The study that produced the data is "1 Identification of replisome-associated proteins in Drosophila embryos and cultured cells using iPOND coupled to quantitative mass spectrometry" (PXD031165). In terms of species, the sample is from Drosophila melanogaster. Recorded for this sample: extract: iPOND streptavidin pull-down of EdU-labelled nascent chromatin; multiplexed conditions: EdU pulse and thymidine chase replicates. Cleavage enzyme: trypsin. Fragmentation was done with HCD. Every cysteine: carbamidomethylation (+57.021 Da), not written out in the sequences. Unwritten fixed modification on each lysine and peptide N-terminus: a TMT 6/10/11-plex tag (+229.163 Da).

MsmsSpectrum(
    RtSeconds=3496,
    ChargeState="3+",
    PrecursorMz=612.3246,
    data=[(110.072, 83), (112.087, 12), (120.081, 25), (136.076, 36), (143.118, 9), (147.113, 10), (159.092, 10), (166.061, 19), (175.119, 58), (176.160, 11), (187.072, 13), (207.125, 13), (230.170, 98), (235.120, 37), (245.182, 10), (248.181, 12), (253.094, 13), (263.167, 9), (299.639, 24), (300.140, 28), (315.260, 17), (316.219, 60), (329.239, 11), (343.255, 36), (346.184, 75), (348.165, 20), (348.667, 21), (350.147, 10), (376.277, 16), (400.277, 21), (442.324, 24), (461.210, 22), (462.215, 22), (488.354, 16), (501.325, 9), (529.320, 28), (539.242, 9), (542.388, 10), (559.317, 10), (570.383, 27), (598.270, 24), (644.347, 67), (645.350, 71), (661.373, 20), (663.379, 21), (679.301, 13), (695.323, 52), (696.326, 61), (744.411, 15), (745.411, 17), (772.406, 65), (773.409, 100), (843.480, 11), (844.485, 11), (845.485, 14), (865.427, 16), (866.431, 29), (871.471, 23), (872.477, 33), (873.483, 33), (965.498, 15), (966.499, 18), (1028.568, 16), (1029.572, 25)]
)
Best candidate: LGEDQVVGLPHDGNR, probability 99%
PTMs: only the fixed ones | Molecular formula: C75[13C]4H128N23[15N]O26 | Theoretical neutral mass: 1833.9536 Da | Backbone bonds with an ion: 12 of 14 | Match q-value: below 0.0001 | Source protein: Complex I assembly factor Egm, mitochondrial (Egm, Q5U117) | Protein positions: 300-314 | Organism: Drosophila melanogaster | Observed mass: 1833.952 Da
Peak labels: 175.119 -> y1+ | 346.184 -> y3+ | 461.210 -> y4+ | 598.270 -> y5+ | 299.639 -> y5++ | 695.323 -> y6+ | 348.165 -> y6++ | 865.427 -> y8+ | 343.255 -> b1+ | 400.277 -> b2+ | 529.320 -> b3+ | 644.347 -> b4+ | 772.406 -> b5+ | 871.471 -> b6+ | 315.260 -> a1+ | 501.325 -> a3+ | 744.411 -> a5+ | 843.480 -> a6+ | 350.147 -> int(PHD) | 110.072 -> Imm-H | 112.087 -> Imm-R-NH3 | 230.170 -> intact tag | 844.485 -> a6+ iso1